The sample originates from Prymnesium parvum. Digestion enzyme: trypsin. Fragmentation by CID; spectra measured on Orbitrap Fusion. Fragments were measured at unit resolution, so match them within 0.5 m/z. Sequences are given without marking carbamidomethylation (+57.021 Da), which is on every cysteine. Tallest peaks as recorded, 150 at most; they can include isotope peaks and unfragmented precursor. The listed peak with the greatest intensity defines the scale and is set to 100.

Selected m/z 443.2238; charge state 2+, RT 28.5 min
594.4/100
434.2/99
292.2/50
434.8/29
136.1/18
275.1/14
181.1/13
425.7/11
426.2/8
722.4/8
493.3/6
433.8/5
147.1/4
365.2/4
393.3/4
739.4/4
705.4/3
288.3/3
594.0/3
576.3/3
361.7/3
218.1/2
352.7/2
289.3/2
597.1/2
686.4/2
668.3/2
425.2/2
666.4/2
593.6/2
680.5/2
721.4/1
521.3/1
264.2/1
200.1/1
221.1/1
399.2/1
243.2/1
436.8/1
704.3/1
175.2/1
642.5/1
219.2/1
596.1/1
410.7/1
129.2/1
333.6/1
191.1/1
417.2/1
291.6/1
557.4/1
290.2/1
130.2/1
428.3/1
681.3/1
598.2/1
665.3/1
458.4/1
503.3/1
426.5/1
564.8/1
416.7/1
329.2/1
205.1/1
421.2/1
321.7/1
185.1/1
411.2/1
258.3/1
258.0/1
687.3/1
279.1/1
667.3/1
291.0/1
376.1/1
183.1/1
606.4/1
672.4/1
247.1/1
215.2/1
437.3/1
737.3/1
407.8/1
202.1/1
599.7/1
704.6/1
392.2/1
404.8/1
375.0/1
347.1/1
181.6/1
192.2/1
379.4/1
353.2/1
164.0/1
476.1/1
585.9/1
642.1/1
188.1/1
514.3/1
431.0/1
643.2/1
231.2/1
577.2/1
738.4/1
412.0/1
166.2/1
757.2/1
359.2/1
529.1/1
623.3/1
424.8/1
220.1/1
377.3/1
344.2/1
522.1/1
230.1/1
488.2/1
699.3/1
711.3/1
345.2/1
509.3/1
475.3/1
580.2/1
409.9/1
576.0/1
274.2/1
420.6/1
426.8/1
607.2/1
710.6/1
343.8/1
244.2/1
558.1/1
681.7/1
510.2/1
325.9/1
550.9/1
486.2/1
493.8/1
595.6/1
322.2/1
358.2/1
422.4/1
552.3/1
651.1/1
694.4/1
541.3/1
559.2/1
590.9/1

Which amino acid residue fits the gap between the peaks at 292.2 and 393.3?
Subtraction gives 101.1, which matches the residue mass of threonine (T) (101.0).

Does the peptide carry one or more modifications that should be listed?
No modification to report.

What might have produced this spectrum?
- YQTQFAK: firm

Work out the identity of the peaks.
594.4: y5
434.2: parent-18^2+
292.2: b2
275.1: b2-17
147.1: y1
393.3: b3
739.4: b6
705.4: y6-17
576.3: y5-18
361.7: y6^2+
218.1: y2
352.7: y6-18^2+
577.2: y5-18 isotope

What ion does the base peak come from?
For m/z 594.4, the assignment is y5: the last 5 residues (TQFAK), charge 1+.

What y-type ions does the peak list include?
y1, y2, y5 and y6.